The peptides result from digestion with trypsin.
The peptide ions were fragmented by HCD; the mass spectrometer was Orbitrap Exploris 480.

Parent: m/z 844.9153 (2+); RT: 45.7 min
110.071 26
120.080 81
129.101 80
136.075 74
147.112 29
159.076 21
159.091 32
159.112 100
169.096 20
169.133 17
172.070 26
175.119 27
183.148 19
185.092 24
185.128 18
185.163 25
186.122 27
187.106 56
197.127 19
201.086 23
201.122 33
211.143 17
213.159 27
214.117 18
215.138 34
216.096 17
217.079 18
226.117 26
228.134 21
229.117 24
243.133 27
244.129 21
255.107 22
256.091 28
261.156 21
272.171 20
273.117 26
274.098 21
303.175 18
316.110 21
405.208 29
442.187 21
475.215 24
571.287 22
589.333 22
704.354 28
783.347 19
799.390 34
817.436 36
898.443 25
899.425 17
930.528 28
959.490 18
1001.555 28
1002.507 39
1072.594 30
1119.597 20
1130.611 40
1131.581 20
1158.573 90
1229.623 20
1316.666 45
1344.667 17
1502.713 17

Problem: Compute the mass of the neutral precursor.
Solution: The neutral mass is 1687.816 Da, from (m/z − 1.00728) × 2.

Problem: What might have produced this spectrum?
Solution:
  SVGSEAPYVDLFYNK (very strong, 99%)

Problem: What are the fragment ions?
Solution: {"a2": 159.112, "y9": 1158.573, "imm. F": 120.080, "y1-H2O": 129.101, "imm. Y": 136.075, "b2": 187.106, "y6": 799.390, "y1": 147.112, "b3-H2O": 226.117, "internal-PYVD": 475.215, "y4": 571.287, "y2": 261.156, "b5-H2O": 442.187, "b3": 244.129, "y10": 1229.623, "b2-H2O": 169.096, "y13": 1502.713}

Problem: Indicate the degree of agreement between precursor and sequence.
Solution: Theoretical m/z 844.9120; mass error +4.0 ppm.

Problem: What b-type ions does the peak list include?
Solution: b2 and b3.

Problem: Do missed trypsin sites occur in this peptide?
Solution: No missed cleavages.

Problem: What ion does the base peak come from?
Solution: m/z 159.112 is identified as a2, representing the first 2 residues (SV), charge 1+, minus CO.